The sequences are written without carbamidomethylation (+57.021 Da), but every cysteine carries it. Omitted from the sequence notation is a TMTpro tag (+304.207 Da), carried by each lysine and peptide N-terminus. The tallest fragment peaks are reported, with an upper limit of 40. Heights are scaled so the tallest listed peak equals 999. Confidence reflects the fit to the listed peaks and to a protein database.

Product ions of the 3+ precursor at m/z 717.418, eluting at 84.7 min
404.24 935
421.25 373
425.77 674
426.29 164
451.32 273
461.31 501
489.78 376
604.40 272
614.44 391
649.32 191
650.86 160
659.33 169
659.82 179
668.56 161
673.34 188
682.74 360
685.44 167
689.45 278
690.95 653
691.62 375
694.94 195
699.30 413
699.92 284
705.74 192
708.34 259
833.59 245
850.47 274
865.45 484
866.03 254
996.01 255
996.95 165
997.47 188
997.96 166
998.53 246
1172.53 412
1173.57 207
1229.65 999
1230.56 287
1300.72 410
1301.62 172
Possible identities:
1. VPLVHAGPNQAIIDFVR: 99%
Mods: only the fixed ones
Formula: C93[13C]7H161N25[15N]2O25
Monoisotopic mass: 2149.2332 Da
Cleavages seen: 9 of 16
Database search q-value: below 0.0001
From protein: HTH araC/xylS-type domain-containing protein (KY5_7434c, A0A291QLL3)
Position in protein: 145-161
Precursor neutral mass: 2149.232 Da
Order taken from the database: P2-L3, V4-H5, P8-Q10, I13-D14, F15-R17
Peaks accounted for:
404.24 935 b1
421.25 373 y3
425.77 674 b5^2+
426.29 164 unknown
451.32 273 unknown
461.31 501 b6^2+
489.78 376 b7^2+
604.40 272 unknown
614.44 391 b3
649.32 191 y5
650.86 160 unknown
659.33 169 unknown
659.82 179 b10^2+
668.56 161 unknown
673.34 188 unknown
682.74 360 unknown
685.44 167 a4
689.45 278 unknown
690.95 653 unknown
691.62 375 unknown
694.94 195 b11^2+
699.30 413 unknown
699.92 284 unknown
705.74 192 unknown
708.34 259 unknown
833.59 245 y7
850.47 274 b5
865.45 484 b14^2+
866.03 254 unknown
996.01 255 unknown
996.95 165 unknown
997.47 188 unknown
997.96 166 unknown
998.53 246 unknown
1172.53 412 y10
1173.57 207 y10 isotope
1229.65 999 y11
1230.56 287 y11 isotope
1300.72 410 y12
1301.62 172 y12 isotope

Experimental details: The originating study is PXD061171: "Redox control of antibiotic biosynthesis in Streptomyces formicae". Organism of origin: Streptomyces formicae. Recorded for this sample: material: whole-cell biomass; medium: SFM agar; time: 5 days growth. Proteolysis: trypsin. For these measurements the instrument was Orbitrap Eclipse and fragmentation was done by CID. Low-resolution MS/MS; allow 0.5 m/z on fragment masses.